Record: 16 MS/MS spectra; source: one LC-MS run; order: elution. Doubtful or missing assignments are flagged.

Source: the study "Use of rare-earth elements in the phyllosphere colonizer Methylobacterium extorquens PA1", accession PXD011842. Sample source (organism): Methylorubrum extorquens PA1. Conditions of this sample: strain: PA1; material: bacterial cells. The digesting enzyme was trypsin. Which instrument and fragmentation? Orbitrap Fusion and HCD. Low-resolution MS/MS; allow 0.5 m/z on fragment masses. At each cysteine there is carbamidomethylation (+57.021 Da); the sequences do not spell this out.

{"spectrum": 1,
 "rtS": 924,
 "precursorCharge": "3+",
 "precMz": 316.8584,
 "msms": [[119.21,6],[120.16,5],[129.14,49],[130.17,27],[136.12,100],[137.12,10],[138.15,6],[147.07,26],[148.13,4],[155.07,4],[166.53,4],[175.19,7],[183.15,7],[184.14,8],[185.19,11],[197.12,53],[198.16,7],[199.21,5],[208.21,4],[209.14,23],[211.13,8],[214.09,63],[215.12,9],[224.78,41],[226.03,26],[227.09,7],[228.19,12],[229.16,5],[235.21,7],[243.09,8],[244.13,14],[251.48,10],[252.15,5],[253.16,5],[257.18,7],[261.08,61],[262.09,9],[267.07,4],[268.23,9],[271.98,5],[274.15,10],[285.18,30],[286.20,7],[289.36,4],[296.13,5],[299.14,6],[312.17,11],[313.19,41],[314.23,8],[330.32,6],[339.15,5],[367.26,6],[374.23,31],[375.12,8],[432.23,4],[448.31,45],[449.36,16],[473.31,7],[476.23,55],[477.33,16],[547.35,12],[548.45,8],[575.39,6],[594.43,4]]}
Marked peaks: 129.14: y1-H2O | 136.12: immonium Y | 147.07: y1 | 197.12: b2-NH3 | 214.09: b2 | 243.09: y2-H2O | 244.13: y2-NH3 | 261.08: y2 | 285.18: a3 | 296.13: b3-NH3 | 313.19: b3 | 374.23: y3 | 375.12: y3 isotope | 473.31: y4 | 476.23: b4 | 477.33: b4 isotope | 575.39: b5
Rank 1: GRVYVINK
Probability correct: 90%
Chemical formula: C43H73N13O11
Intensity explained: 56%
Bonds covered: 6 of 7

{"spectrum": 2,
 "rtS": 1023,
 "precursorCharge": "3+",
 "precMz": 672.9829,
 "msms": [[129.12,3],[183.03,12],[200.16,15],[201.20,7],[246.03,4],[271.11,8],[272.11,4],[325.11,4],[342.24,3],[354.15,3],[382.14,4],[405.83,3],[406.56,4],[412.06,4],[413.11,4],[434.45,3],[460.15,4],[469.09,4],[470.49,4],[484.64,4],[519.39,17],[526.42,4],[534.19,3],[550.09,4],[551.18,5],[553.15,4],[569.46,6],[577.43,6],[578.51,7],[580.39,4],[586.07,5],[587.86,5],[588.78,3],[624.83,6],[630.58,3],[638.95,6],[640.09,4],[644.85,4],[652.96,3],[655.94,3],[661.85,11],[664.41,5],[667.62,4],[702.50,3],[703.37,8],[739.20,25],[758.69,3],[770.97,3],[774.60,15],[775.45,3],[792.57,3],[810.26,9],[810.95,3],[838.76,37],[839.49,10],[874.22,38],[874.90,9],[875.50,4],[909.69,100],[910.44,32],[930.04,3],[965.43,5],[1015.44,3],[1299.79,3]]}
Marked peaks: 183.03: b2-NH3 | 200.16: b2 | 271.11: b3 | 325.11: b4-NH3 | 342.24: b4 | 460.15: y3 | 578.51: b11++ | 739.20: b7-NH3 | 838.76: y14++ | 874.22: y15++ | 909.69: y16++
Rank 1: AQAAEREQAAEAGCNERR
Probability correct: 50%

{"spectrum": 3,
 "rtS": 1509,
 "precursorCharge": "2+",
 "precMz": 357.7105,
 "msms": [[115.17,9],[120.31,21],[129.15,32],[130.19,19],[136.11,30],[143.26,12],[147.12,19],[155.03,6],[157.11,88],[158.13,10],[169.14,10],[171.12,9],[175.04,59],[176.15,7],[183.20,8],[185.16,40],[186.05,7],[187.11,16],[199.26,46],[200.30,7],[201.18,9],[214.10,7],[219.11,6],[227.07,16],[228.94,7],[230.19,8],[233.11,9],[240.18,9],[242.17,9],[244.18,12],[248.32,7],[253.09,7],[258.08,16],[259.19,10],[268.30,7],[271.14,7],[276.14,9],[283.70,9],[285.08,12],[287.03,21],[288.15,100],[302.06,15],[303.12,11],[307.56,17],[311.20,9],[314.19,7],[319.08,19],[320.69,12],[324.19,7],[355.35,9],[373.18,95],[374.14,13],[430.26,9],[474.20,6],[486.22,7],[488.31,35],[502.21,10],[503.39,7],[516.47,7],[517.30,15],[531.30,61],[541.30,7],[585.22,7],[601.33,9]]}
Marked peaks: no ion series assigned
Rank 1: no confident match

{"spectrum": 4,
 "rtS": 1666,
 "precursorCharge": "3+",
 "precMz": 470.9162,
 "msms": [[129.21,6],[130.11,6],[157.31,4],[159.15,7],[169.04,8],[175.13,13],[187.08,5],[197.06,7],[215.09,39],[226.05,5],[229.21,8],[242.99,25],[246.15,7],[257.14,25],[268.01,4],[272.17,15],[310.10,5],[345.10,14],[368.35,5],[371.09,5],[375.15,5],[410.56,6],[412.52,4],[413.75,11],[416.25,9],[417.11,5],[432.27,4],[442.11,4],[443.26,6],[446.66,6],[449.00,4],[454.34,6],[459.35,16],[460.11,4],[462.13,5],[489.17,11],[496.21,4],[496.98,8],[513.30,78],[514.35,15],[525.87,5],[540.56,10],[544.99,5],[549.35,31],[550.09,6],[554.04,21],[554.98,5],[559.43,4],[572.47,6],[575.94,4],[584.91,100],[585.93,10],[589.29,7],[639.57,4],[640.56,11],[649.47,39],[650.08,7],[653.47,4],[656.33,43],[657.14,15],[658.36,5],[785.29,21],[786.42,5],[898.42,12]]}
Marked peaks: 175.13: y1 | 215.09: a2 | 242.99: b2 | 246.15: y2 | 257.14: y5++ | 345.10: y3 | 413.75: y8-H2O++ | 416.25: y4 | 489.17: b9-H2O++ | 513.30: y5 | 514.35: y5 isotope | 549.35: y10++ or b5-H2O | 584.91: y11++ | 649.47: y12++ | 898.42: b8
Rank 1: LEAPRDTDPAVAR
Probability correct: 99%
Chemical formula: C59H99N19O21
Intensity explained: 53%
Bonds covered: 7 of 12

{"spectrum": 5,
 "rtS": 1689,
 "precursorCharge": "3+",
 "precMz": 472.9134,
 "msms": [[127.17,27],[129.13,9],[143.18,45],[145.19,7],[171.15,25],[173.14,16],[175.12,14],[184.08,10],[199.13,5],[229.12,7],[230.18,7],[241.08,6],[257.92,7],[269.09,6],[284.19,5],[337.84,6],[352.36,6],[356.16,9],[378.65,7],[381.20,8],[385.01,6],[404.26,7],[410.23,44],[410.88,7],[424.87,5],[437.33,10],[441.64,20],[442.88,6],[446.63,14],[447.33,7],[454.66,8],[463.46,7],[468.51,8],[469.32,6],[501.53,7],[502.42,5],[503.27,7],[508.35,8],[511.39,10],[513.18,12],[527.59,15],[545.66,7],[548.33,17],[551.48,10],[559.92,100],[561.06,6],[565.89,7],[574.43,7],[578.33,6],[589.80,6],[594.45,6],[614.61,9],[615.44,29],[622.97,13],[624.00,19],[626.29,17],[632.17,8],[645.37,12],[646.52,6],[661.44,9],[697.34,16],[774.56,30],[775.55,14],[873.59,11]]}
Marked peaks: 143.18: a2 | 171.15: b2 | 175.12: y1 | 381.20: y6++ | 446.63: y7++ | 511.39: y8++ | 548.33: b10-H2O++ | 559.92: y9++ | 624.00: y10++
Rank 1: AVQPEMTSIRER
Probability correct: 95%
Chemical formula: C58H101N19O20S
Intensity explained: 31%
Bonds covered: 6 of 11

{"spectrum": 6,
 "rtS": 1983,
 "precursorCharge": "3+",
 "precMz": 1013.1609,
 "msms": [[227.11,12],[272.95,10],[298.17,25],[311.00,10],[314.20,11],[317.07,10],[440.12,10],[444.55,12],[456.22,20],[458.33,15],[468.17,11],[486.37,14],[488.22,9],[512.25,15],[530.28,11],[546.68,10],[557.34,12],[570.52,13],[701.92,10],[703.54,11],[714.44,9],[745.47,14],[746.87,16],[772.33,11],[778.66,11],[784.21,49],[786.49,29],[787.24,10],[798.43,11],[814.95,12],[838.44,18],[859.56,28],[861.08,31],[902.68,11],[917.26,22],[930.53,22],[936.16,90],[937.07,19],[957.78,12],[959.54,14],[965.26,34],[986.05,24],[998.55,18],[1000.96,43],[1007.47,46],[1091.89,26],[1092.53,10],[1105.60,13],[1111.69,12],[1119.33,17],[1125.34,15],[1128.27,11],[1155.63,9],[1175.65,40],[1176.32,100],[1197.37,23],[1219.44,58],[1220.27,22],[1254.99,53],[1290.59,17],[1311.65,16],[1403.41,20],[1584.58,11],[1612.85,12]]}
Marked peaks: no ion series assigned
Rank 1: unidentified

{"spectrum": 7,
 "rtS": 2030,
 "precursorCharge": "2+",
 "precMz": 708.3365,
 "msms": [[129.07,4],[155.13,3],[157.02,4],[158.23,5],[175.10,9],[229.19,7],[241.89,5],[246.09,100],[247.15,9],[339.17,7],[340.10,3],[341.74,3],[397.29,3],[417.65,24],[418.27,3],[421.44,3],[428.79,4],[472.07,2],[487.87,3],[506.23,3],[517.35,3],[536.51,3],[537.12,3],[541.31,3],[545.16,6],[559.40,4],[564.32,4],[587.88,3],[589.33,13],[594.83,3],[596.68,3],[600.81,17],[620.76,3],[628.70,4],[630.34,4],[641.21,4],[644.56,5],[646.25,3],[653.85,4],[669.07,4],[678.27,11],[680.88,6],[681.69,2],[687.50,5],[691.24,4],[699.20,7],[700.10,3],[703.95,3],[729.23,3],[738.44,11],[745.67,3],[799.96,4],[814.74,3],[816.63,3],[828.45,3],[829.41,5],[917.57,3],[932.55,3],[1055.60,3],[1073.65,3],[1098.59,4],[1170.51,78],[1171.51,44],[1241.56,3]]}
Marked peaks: no ion series assigned
Rank 1: not identified

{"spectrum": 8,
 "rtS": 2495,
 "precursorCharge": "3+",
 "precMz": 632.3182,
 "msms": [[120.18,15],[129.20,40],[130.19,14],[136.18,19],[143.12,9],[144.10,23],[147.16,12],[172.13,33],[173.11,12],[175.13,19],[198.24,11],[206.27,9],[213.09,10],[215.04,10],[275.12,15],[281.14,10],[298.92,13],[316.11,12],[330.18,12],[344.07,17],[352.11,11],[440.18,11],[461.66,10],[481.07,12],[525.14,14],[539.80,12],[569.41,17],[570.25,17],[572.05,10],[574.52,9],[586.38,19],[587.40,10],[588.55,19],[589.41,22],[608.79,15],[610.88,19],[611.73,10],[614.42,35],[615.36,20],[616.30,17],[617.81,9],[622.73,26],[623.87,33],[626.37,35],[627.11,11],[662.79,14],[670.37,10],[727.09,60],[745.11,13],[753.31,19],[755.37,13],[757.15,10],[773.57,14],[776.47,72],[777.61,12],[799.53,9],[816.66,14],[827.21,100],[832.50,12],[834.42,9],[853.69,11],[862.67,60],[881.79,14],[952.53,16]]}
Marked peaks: no ion series assigned
Rank 1: unassigned

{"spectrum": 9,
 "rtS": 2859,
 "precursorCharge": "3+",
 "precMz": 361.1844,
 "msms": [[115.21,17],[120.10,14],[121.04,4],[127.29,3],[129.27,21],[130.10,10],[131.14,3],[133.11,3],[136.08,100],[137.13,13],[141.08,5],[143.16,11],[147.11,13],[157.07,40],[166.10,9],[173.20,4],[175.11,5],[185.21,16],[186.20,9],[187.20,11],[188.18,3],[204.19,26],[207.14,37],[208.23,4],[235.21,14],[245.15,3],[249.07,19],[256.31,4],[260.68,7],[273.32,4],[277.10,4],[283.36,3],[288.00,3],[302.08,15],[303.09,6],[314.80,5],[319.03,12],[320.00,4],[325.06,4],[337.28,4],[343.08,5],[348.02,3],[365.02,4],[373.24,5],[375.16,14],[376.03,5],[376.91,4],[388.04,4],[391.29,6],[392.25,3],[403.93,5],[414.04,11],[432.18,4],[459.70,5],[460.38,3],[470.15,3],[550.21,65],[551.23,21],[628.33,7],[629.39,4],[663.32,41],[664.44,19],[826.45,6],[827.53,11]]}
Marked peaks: 115.21: a2 | 143.16: b2 | 157.07: y1-H2O | 175.11: y1 | 185.21: y3++
Rank 1: AAEVVENGHR
Probability correct: 20%
Could also be: PNARWHDGK as its M+1 isotope (confidence 15%)
More than one sequence is compatible with the scan.

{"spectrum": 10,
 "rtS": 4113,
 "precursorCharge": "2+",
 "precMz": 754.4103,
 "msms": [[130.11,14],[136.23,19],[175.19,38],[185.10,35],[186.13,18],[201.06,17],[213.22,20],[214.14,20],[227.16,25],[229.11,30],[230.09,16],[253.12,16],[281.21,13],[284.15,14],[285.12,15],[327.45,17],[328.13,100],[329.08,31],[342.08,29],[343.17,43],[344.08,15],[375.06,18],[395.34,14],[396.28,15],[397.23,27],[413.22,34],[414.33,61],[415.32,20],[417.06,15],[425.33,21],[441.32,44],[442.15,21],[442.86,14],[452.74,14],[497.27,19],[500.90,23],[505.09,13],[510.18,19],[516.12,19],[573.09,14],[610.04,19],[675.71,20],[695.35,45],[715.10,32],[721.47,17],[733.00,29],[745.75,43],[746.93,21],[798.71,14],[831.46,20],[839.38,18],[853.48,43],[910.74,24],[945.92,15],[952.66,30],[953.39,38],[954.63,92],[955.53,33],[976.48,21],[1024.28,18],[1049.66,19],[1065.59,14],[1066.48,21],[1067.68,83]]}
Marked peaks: 175.19: y1 | 201.06: a2 | 229.11: b2 | 328.13: b3 | 441.32: b4 | 695.35: y7 | 745.75: prec-H2O++ | 853.48: y9 | 954.63: y10 | 955.53: y10 isotope | 1067.68: y11
Rank 1: IDVILTTGGTGFTGR
Probability correct: 95%
Chemical formula: C66H110N18O22
Intensity explained: 33%
Bonds covered: 7 of 14

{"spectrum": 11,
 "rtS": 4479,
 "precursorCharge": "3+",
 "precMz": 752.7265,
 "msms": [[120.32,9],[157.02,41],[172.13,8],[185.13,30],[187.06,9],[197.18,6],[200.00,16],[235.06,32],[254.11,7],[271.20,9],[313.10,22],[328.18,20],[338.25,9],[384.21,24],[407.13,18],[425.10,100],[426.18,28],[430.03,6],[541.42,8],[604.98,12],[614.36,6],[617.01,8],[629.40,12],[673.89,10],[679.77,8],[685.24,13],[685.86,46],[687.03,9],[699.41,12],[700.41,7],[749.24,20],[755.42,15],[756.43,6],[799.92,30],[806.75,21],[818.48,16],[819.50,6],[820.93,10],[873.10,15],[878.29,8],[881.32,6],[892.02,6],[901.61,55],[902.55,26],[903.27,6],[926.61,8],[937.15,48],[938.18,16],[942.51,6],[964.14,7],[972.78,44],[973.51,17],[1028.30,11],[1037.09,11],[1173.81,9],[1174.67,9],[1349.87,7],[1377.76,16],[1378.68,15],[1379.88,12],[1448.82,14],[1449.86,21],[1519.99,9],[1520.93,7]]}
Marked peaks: no ion series assigned
Rank 1: no reliable match

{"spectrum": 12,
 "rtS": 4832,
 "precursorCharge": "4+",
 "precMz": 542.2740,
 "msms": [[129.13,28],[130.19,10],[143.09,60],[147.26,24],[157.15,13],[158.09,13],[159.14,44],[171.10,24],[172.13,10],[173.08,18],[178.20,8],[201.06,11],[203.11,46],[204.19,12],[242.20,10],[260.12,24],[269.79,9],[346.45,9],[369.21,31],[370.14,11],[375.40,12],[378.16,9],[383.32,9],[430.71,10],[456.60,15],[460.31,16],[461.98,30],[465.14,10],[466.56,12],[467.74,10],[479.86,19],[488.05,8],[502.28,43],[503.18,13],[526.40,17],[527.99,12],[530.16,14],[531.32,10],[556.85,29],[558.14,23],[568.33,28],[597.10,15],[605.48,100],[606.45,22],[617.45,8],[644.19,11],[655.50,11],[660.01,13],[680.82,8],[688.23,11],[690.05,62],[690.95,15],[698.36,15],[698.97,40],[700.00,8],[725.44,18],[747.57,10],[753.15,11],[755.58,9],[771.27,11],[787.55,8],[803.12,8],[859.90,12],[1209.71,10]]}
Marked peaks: no ion series assigned
Rank 1: unidentified

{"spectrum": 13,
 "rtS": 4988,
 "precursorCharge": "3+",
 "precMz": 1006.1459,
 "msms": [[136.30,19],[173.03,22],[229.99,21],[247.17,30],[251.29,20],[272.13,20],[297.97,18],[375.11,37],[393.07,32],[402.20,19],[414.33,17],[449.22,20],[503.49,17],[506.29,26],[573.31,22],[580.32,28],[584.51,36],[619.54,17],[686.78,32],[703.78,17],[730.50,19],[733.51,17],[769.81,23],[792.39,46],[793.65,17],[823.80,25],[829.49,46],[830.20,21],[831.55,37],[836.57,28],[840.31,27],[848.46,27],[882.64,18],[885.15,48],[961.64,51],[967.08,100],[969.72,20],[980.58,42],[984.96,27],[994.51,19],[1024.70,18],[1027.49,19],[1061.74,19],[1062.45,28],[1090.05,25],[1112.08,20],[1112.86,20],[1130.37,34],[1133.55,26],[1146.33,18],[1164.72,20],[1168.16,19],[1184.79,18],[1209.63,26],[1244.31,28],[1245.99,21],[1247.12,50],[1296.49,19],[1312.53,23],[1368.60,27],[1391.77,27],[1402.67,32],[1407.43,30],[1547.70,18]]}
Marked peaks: no ion series assigned
Rank 1: not identified

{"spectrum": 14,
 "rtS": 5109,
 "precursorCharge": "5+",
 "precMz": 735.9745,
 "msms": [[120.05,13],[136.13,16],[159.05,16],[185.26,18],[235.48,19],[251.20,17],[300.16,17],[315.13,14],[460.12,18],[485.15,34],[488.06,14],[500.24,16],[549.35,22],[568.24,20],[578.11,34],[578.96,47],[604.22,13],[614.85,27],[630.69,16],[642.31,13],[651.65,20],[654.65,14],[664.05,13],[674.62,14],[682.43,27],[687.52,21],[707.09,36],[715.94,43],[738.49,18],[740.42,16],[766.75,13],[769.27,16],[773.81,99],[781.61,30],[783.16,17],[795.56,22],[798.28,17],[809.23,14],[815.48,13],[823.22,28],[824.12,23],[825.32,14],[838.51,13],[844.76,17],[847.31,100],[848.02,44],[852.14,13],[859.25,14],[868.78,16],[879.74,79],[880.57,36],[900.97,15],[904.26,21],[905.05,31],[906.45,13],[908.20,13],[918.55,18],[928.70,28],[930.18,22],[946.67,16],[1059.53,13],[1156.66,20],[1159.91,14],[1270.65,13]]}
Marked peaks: 120.05: immonium F | 136.13: immonium Y | 251.20: b2 | 485.15: y8++ | 549.35: y9++ | 568.24: b5-H2O | 578.11: y10++ | 642.31: y11++ | 715.94: y12++ | 773.81: y13++ | 847.31: b16++ | 879.74: y15++ | 928.70: y25+++
Rank 1: IHGDYHLGQVLASEGDLIIVDFEGEPSRPVEQR
Probability correct: 90%
Chemical formula: C162H251N45O53
Intensity explained: 35%
Bonds covered: 10 of 32

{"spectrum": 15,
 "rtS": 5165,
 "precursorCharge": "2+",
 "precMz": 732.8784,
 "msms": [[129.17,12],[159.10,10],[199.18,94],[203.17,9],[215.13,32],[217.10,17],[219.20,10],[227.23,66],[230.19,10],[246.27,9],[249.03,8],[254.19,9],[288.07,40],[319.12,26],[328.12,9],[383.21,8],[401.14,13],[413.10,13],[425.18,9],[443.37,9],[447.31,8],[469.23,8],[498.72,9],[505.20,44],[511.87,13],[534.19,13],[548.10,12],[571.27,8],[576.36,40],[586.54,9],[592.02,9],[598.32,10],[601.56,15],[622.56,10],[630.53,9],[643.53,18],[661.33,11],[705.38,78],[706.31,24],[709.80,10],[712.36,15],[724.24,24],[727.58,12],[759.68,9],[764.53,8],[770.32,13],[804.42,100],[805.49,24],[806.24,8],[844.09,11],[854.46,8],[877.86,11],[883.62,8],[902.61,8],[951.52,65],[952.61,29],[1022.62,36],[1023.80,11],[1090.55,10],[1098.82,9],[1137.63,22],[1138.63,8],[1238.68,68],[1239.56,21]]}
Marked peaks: no ion series assigned
Rank 1: none found

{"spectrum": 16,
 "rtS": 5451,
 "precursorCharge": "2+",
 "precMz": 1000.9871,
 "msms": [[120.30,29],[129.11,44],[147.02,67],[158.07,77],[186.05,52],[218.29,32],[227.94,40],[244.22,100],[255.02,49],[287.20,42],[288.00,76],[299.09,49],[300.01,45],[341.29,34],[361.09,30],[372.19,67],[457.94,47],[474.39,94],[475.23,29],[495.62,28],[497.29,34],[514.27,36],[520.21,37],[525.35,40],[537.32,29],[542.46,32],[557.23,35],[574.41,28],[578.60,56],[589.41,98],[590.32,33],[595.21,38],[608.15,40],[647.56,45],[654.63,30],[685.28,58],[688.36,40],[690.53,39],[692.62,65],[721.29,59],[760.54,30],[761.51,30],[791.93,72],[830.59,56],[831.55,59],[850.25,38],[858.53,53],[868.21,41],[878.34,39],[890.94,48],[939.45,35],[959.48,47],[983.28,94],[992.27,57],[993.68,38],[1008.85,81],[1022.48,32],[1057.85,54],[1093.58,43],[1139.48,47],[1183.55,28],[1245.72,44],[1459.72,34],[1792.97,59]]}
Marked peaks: no ion series assigned
Rank 1: no confident match